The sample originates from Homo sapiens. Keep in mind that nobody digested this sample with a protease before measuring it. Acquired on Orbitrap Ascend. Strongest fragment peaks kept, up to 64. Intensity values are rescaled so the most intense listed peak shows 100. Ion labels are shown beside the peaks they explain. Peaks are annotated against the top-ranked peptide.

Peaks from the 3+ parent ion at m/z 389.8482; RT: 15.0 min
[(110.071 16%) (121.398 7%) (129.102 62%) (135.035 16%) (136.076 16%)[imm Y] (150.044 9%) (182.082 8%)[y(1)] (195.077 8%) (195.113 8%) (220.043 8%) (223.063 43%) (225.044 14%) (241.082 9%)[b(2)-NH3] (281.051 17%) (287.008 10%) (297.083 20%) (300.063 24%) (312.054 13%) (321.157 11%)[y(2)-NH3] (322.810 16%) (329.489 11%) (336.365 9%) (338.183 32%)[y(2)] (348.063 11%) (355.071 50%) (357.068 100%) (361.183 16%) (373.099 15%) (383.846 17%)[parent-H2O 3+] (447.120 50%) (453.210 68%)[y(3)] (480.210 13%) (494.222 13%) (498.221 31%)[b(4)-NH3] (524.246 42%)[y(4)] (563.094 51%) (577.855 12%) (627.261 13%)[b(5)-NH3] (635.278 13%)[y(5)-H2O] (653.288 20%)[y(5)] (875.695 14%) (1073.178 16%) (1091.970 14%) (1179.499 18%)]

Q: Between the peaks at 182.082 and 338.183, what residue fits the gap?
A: The gap amounts to 156.101; the matching residue is arginine (R) at residue mass 156.101.

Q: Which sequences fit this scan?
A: QEKEEADRY [0.99]

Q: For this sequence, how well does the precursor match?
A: Theoretical m/z = 389.8474, thus error = +2.0 ppm.